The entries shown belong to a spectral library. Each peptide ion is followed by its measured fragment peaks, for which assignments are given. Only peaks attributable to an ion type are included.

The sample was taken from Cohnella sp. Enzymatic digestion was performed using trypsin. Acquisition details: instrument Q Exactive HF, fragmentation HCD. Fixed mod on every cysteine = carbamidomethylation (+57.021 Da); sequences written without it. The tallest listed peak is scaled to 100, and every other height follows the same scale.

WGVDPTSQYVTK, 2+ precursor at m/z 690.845
[101.071,2] = immonium Q; [129.102,12] = y1-H2O; [130.087,6] = y1-NH3; [136.076,7] = immonium Y; [147.113,13] = y1; [157.096,2] = internal-GV; [159.092,62] = immonium W; [171.113,4] = internal-PT-CO; [187.109,3] = internal-VD-CO; [199.106,2] = internal-PT
[215.103,3] = internal-VD; [230.152,3] = y2-H2O; [244.108,71] = b2; [248.161,14] = y2; [343.177,12] = b3; [347.228,6] = y3; [414.195,3] = internal-PTSQ; [458.203,26] = b4; [462.247,18] = y8^2; [510.293,8] = y4
[519.762,3] = y9^2; [577.264,3] = internal-PTSQY; [638.349,4] = y5; [676.333,7] = internal-PTSQYV; [681.835,4] = precursor-H2O^2; [682.337,10] = precursor-NH3^2; [725.384,8] = y6; [826.426,7] = y7; [905.467,4] = y8-H2O; [923.482,100] = y8
[1038.508,39] = y9; [1137.570,8] = y10; [1194.597,23] = y11
Estimated probability: 0.99

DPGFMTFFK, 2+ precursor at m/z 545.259
[104.053,7] = immonium M; [120.081,48] = immonium F; [129.102,23] = y1-H2O; [130.087,18] = y1-NH3; [147.113,42] = y1; [155.082,15] = internal-PG; [185.092,100] = a2; [195.076,7] = b2-H2O; [213.088,50] = b2; [252.099,15] = b3-H2O
[270.109,45] = b3; [294.182,30] = y2; [302.151,9] = internal-PGF; [336.136,6] = internal-GFM; [362.154,6] = internal-FMT-H2O; [380.165,9] = internal-FMT; [389.182,16] = a4; [417.180,7] = b4; [441.250,21] = y3; [487.743,44] = y8^2
[542.298,45] = y4; [673.333,48] = y5; [820.405,34] = y6; [877.430,87] = y7
Estimated probability: 0.99

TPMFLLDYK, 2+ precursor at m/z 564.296
[101.108,2] = immonium K; [104.053,30] = immonium M; [120.081,2] = immonium F; [129.103,21] = y1-H2O; [130.087,9] = y1-NH3; [136.076,12] = immonium Y; [147.113,27] = y1; [171.113,46] = a2; [181.097,4] = b2-H2O; [199.108,31] = b2
[201.106,27] = internal-PM-CO; [227.176,1] = internal-LL; [229.101,22] = internal-PM; [233.165,3] = internal-FL-CO; [251.122,11] = internal-MF-CO; [261.160,6] = internal-FL; [279.117,10] = internal-MF; [292.166,8] = y2-H2O; [293.148,1] = y2-NH3; [310.177,100] = y2
[312.138,9] = b3-H2O; [330.148,12] = b3; [342.202,7] = internal-LLD; [374.246,2] = internal-FLL; [376.169,14] = internal-PMF; [392.201,7] = internal-MFL; [407.193,1] = y3-H2O; [425.203,18] = y3; [449.223,6] = a4; [459.207,2] = b4-H2O
[465.242,1] = y7^2; [477.215,12] = b4; [504.763,1] = y8-H2O^2; [513.771,49] = y8^2; [538.288,19] = y4; [555.288,3] = precursor-H2O^2; [562.307,3] = a5; [572.293,3] = b5-H2O; [590.301,6] = b5; [602.338,4] = internal-PMFLL
[651.372,31] = y5; [675.392,1] = a6; [685.377,2] = b6-H2O; [703.384,2] = b6; [717.365,14] = internal-PMFLLD; [780.433,1] = y6-H2O; [798.441,66] = y6; [800.400,4] = b7-H2O; [818.414,11] = b7; [929.481,53] = y7
[1026.534,11] = y8
Estimated probability: 0.99

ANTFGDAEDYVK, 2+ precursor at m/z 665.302
[102.056,29] = immonium E; [120.081,35] = immonium F; [129.103,43] = y1-H2O; [130.087,21] = y1-NH3; [136.076,38] = immonium Y; [147.113,41] = y1; [158.093,11] = a2; [169.061,20] = b2-NH3; [186.088,63] = b2; [246.182,20] = y2
[269.125,26] = b3-H2O; [287.135,40] = b3; [409.245,13] = y3; [524.270,14] = y4; [563.755,17] = y10-H2O^2; [620.781,9] = y11-H2O^2; [653.317,14] = y5; [724.350,35] = y6; [839.379,22] = y7; [896.400,100] = y8
[1043.471,46] = y9; [1044.479,56] = y9 iso1; [1144.524,23] = y10
Estimated probability: 0.99

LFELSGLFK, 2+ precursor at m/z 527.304
[102.056,8] = immonium E; [120.081,85] = immonium F; [129.103,13] = y1-H2O; [147.113,11] = y1; [233.165,100] = a2; [249.125,11] = internal-FE-CO; [261.159,34] = b2; [277.118,8] = internal-FE; [294.183,16] = y2; [464.287,8] = y4
[551.316,17] = y5; [664.408,39] = y6; [775.439,15] = y7-H2O; [793.449,68] = y7; [940.523,34] = y8
Estimated probability: 0.99